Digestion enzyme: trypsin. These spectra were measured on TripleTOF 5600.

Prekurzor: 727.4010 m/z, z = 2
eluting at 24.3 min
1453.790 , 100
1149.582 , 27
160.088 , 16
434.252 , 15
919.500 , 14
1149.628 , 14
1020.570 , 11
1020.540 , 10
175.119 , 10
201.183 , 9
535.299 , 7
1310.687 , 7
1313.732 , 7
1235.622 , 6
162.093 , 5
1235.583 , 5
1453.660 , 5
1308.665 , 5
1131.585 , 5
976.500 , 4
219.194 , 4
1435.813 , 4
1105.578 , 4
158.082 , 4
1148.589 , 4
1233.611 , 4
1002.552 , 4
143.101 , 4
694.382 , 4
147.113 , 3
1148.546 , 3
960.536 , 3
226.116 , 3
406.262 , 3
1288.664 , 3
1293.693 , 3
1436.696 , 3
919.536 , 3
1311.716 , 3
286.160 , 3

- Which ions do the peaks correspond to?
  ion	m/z
y1 +R	175.119
y6	694.382
y8 +PQ	919.500
y9 +T	1020.540
b1 +(itraq8)-E	434.252
b2 +T	535.299
b6	960.536
a1	406.262
precursor	1453.790

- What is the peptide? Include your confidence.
  1. (itraq8)-ETPQSLAFTR [99%]

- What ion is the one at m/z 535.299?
  The ion b2 gives the peak at m/z 535.299; it corresponds to the first 2 residues (ET), charge 1+.

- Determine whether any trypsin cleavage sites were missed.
  None present.